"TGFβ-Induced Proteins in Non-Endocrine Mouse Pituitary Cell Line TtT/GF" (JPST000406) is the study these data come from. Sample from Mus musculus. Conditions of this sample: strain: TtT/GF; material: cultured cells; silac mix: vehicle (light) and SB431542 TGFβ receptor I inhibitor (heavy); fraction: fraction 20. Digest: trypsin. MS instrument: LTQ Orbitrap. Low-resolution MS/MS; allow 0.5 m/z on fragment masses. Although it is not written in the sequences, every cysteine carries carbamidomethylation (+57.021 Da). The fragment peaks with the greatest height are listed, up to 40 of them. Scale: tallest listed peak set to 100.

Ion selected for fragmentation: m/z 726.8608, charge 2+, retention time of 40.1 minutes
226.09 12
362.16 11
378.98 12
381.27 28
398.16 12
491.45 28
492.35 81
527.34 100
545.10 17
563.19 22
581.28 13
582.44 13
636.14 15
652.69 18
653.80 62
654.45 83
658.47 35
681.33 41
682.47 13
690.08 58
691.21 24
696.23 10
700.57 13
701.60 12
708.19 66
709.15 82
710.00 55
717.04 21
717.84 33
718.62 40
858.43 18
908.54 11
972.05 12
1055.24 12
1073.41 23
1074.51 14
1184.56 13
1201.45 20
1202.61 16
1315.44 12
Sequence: HNQTNSILFCGR[Label:13C(6)]
Reliability: 99%
Calculated monoisotopic mass: 1451.7035 Da
Matched intensity: 22%
Bond coverage: 6 of 11
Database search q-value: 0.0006
From protein: R86 (Serpinb9b, Q9DAV6)
Residues: 362-373
Precursor neutral mass: 1451.707 Da
Ion assignments: 362.16 -> b3-H2O, 398.16 -> y3, 545.10 -> y4, 658.47 -> y11^2, 717.84 -> precursor-H2O^2, 718.62 -> precursor-NH3^2, 858.43 -> y7, 1073.41 -> y9, 1074.51 -> y9 M+1, 1184.56 -> y10-NH3, 1201.45 -> y10, 1202.61 -> y10 M+1, 1315.44 -> y11